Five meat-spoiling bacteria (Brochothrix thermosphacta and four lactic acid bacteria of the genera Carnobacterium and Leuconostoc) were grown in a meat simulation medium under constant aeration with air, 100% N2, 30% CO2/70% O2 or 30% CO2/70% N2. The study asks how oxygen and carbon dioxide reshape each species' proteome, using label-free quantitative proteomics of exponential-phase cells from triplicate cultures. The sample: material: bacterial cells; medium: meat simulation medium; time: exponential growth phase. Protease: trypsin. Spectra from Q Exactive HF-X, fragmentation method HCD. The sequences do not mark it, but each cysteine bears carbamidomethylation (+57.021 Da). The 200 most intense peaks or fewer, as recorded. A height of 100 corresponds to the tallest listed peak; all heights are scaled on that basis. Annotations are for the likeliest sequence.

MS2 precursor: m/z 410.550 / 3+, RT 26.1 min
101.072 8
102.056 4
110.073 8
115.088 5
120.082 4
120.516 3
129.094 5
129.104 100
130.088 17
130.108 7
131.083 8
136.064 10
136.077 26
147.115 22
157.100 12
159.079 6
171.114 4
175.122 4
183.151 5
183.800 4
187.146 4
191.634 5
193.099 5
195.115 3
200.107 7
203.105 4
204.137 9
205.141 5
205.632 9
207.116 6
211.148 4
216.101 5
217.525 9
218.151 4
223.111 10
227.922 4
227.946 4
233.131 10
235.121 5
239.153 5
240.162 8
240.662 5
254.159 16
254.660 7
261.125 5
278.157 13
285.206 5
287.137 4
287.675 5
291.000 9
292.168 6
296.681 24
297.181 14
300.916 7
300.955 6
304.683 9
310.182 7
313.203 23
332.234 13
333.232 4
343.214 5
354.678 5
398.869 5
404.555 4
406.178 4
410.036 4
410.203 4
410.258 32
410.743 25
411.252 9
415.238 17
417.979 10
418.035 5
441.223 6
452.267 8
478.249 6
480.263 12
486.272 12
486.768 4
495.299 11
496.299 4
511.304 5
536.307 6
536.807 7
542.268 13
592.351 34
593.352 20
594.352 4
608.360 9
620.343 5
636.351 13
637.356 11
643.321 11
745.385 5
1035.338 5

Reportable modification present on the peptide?
Negative.

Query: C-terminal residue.
It is lysine (K).

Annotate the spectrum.
147.115: y1 +K, 278.157: y2 +M, 441.223: y3 +Y, 542.268: y4 +T, 643.321: y5 +T, 415.238: b5, 486.272: b6 +A, 129.104: y1-H2O, 130.088: y1-NH3, 136.077: immonium Y, 130.108: y1-H2O+i

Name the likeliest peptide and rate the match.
{"KSAGAATTTYMK": 0.99}
Probably co-isolated: GVRPPEPYKGK [z=3] - 157.100: b2, 204.137: y2, 313.203: b3, 332.234: y3, 410.258: b4, 495.299: y4, 592.351: y5, 636.351: b6